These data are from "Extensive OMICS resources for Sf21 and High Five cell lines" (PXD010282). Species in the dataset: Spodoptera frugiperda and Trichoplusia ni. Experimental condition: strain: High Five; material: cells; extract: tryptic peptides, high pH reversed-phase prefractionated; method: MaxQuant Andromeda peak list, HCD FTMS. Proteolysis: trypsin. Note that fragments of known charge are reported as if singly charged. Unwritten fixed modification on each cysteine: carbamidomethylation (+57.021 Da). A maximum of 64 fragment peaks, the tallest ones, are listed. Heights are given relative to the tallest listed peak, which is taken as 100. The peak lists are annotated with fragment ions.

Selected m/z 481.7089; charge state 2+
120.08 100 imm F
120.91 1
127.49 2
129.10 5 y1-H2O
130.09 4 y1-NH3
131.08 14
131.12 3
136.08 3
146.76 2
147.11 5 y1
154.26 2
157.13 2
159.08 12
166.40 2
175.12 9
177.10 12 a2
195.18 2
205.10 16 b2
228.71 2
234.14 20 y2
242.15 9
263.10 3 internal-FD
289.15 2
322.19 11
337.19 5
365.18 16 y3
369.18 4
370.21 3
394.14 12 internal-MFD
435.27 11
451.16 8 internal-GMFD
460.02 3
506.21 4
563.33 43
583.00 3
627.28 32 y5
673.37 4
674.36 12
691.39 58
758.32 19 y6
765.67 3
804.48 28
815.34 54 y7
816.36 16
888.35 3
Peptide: FGMFDMSK
Assignment confidence: 0.99
PTMs: none | Calculated monoisotopic mass: 961.4038 Da | Bond coverage: 6 of 7 | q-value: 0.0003 | Neutral mass: 961.403 Da